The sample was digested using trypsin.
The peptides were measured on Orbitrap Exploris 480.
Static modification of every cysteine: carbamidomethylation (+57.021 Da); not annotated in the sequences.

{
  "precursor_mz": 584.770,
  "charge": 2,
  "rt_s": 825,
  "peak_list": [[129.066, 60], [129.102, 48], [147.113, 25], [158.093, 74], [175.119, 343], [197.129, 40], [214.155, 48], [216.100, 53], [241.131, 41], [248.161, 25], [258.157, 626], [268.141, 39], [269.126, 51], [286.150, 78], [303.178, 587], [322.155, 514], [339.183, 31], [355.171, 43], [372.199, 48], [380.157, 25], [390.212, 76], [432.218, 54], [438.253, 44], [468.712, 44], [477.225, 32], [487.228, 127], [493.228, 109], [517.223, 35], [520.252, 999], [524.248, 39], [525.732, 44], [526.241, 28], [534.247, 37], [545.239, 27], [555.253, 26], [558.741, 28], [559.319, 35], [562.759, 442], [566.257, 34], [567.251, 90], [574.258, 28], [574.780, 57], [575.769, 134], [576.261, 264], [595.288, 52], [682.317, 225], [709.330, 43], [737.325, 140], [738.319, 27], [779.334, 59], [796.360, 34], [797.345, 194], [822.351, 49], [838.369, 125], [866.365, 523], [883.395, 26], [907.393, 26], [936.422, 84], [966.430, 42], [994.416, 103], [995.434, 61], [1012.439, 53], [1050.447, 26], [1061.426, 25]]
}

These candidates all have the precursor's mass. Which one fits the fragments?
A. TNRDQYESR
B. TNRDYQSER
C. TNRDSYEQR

Candidate C. b and y ions with a match: 10 for A, 9 for B and 15 for C.

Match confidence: 99%
Marked peaks: 158.093 (y1-17); 175.119 (y1); 216.100 (b2); 286.150 (y2-17); 303.178 (y2); 355.171 (b3-17); 372.199 (b3); 432.218 (y3); 468.712 (y7-17^2+); 477.225 (y7^2+); 487.228 (b4); 525.732 (y8-17^2+); 534.247 (y8^2+); 574.258 (b5); 575.769 (parent-18^2+); 576.261 (parent-17^2+); 595.288 (y4); 682.317 (y5); 709.330 (a6); 737.325 (b6); 779.334 (y6-18); 797.345 (y6); 838.369 (a7); 866.365 (b7); 936.422 (y7-17); 966.430 (a8); 994.416 (b8); 1050.447 (y8-17)